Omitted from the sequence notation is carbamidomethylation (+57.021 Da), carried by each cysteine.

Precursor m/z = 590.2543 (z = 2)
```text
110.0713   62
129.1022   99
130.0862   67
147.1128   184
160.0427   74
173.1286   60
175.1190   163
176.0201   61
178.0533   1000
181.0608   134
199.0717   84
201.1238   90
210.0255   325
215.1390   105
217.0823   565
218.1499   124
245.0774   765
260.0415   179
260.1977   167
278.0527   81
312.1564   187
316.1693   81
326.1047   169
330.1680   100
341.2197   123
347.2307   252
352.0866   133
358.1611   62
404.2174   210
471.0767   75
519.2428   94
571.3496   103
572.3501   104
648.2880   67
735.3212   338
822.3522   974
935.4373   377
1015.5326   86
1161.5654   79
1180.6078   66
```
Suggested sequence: DELSSEDGEAK, 0.99
PTMs: none
Theoretical neutral mass: 1178.4939 Da
Mass error: +0.1 ppm
Share of listed intensity explained: 51%
Backbone bonds with an ion: 8 of 10
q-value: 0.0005
Taxon: Mus musculus
Precursor neutral mass: 1178.494 Da
Peak assignments:
```text
110.0713   62 "?"
129.1022   99 "y1-H2O"
130.0862   67 "y1-NH3"
147.1128   184 "y1"
160.0427   74 "?"
173.1286   60 "?"
175.1190   163 "?"
176.0201   61 "?"
178.0533   1000 "?"
181.0608   134 "?"
199.0717   84 "?"
201.1238   90 "y2-NH3"
210.0255   325 "?"
215.1390   105 "?"
217.0823   565 "a2"
218.1499   124 "y2"
245.0774   765 "b2"
260.0415   179 "?"
260.1977   167 "?"
278.0527   81 "?"
312.1564   187 "?"
316.1693   81 "?"
326.1047   169 "?"
330.1680   100 "a3"
341.2197   123 "?"
347.2307   252 "?"
352.0866   133 "?"
358.1611   62 "b3"
404.2174   210 "y4"
471.0767   75 "?"
519.2428   94 "y5"
571.3496   103 "?"
572.3501   104 "?"
648.2880   67 "y6"
735.3212   338 "y7"
822.3522   974 "y8"
935.4373   377 "y9"
1015.5326   86 "?"
1161.5654   79 "?"
1180.6078   66 "?"
```

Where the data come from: organism=Mus musculus. Conditions of this sample: strain: EGFP-SSC cell line; material: spermatogonial stem cell lysate; treatment: H3K9me2 peptide bait; time: 48 h differentiation co-culture; extract: biotin-streptavidin peptide pull-down, on-bead digest. Proteins were proteolysed with trypsin. Instrument of acquisition: Orbitrap Fusion Lumos. Note that fragments of known charge are reported as if singly charged.